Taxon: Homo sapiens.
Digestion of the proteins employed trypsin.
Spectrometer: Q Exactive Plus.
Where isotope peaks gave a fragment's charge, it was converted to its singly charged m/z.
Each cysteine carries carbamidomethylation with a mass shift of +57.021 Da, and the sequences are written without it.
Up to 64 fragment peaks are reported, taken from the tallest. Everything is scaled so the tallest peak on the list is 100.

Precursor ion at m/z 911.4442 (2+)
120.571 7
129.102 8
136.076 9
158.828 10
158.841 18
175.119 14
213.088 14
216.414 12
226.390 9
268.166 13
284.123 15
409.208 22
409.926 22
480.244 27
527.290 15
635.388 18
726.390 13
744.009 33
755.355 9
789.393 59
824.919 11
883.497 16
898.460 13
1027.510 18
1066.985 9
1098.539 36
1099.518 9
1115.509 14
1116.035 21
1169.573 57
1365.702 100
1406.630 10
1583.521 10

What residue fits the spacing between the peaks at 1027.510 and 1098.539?
Taking the difference yields 71.029, in agreement with alanine (A), residue mass 71.037.

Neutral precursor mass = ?
Applying (m/z − 1.00728) × 2 yields 1820.874 Da.

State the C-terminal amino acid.
The residue is arginine (R).

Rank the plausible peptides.
[+42.0106]-MAPDPVAAETAAQGPTPR [confident, 99%]

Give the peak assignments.
y1	175.119
internal PVA	268.166
internal APD	284.123
internal PDPV	409.208
internal PDPVA	480.244
y5	527.290
y7	726.390
y16++	789.393
y17++	824.919
y9	898.460
y10	1027.510
y11	1098.539
y12	1169.573
y14	1365.702

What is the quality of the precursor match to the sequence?
m/z calculated: 911.4436. Resulting error: +0.6 ppm.

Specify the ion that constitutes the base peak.
m/z 1365.702 = y14; the last 14 residues (PVAAETAAQGPTPR), charge 1+.

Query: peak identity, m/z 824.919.
That peak, m/z 824.919, is y17++: the last 17 residues (APDPVAAETAAQGPTPR), charge 2+.